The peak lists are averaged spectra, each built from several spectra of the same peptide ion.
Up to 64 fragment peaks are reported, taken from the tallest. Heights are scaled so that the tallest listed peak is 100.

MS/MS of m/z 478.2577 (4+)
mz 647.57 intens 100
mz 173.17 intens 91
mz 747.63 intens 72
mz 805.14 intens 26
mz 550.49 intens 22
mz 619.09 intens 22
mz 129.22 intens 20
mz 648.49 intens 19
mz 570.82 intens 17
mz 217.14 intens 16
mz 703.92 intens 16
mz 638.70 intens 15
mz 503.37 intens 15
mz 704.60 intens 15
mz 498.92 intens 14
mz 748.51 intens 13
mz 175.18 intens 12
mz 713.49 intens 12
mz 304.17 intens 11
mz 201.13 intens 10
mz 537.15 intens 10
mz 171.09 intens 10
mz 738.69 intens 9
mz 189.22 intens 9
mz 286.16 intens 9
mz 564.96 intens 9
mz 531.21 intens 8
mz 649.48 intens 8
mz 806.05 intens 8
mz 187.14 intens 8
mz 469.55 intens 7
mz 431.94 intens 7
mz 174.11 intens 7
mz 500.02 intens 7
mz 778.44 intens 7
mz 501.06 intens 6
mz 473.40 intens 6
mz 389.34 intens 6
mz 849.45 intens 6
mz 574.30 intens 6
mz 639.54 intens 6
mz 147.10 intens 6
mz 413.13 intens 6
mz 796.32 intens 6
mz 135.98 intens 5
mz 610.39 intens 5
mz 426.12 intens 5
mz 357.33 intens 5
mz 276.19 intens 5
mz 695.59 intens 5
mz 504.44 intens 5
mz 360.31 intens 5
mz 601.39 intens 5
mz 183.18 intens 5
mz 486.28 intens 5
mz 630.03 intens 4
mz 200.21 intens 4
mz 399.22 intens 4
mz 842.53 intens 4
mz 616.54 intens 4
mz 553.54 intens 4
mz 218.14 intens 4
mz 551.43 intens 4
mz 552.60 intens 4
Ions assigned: 647.57 -> y11^2+; 173.17 -> a2; 747.63 -> y13^2+; 805.14 -> y14^2+; 550.49 -> y9^2+; 619.09 -> y10^2+; 570.82 -> y15^3+; 703.92 -> y12^2+; 503.37 -> y4; 704.60 -> b13^2+; 498.92 -> y13^3+; 175.18 -> y1; 713.49 -> y6; 201.13 -> b2; 537.15 -> y14^3+; 738.69 -> y13-H2O^2+; 389.34 -> y3; 276.19 -> y2; 183.18 -> b2-H2O; 399.22 -> b4-H2O; 842.53 -> y7; 616.54 -> y5
What it could be:
#1 SLTDSIGHTREPINITR (very strong)
PTMs: none; Elemental formula: C80H136N26O28; Theoretical neutral mass: 1909.0017 Da

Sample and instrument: Taxonomy: Zea mays. Fragmentation type: HCD. Fragment m/z values are accurate only to about 0.5.